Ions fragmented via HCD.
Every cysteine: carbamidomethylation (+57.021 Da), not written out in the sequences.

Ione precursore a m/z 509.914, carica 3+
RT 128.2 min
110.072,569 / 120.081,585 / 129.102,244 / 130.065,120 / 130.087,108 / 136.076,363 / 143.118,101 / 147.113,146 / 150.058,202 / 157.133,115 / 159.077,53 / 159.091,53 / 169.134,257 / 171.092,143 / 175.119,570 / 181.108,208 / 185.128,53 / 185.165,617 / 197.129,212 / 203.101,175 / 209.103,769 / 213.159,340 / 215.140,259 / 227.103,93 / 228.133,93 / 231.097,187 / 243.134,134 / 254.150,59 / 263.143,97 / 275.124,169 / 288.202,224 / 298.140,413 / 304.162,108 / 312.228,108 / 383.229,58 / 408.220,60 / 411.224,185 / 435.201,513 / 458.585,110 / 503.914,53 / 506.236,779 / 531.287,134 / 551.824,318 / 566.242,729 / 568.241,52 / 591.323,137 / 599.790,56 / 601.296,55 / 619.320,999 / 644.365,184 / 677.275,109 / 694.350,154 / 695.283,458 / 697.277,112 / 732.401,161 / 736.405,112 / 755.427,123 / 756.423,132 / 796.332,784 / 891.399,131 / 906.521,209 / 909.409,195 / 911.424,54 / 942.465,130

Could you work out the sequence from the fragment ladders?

A precursor at m/z 509.914 with charge 3+ means a neutral mass of 1526.720 Da.

y series, reading in from the C-terminus, initial value water plus a proton (19.018):
y1 175.119: +156.101 = R
y2 304.162: +129.043 = E
y4 566.242: +262.080 = a gap that fits D + F, or D + M(+15.99), or M + M (order open)
y5 695.283: +129.041 = E
y6 796.332: +101.049 = T
y7 909.409: +113.077 = L/I
Step from the last y ion to MH+: 618.32 = unidentified residues

b ladder, read from the N-terminal end, beginning with a proton (1.007):
b2 209.103: +208.096 = a gap that fits A + H (order open)
b4 435.201: +226.098 = a gap that fits E + P (order open)
b5 506.236: +71.035 = A
b6 619.320: +113.084 = L/I
b7 732.401: +113.081 = L/I

Reading, N- to C-terminus: [208.096 Da][226.098 Da]ALLTE[262.080 Da]ER (unresolved stretches are given as masses). Mass does not tell L from I, so L stands for either.

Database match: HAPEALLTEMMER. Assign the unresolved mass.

208.096 Da is HA, whose residues add up to 208.096.
226.098 Da is PE, whose residues add up to 226.095.
262.080 Da is MM, whose residues add up to 262.081.
Total: 1526.722 Da calculated, 1526.720 Da from the precursor.

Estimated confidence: 0.99
Annotation: 175.119 is y_1 | 304.162 is y_2 | 566.242 is y_4 | 695.283 is y_5 | 796.332 is y_6 | 909.409 is y_7 | 209.103 is b_2 | 435.201 is b_4 | 506.236 is b_5 | 619.320 is b_6 | 732.401 is b_7 | 677.275 is y_5-H2O | 891.399 is y_7-H2O | 408.220 is b_8-H2O²⁺ | 181.108 is a_2 | 591.323 is a_6 | 503.914 is parent-H2O³⁺ | 157.133 is int(AL-CO) | 185.128 is int(AL) | 197.129 is int(LT-H2O) | 203.101 is int(TE-CO) | 215.140 is int(LT) | 227.103 is int(PE) | 231.097 is int(TE) | 298.140 is int(APE) | 411.224 is int(PEAL) | 110.072 is immonium H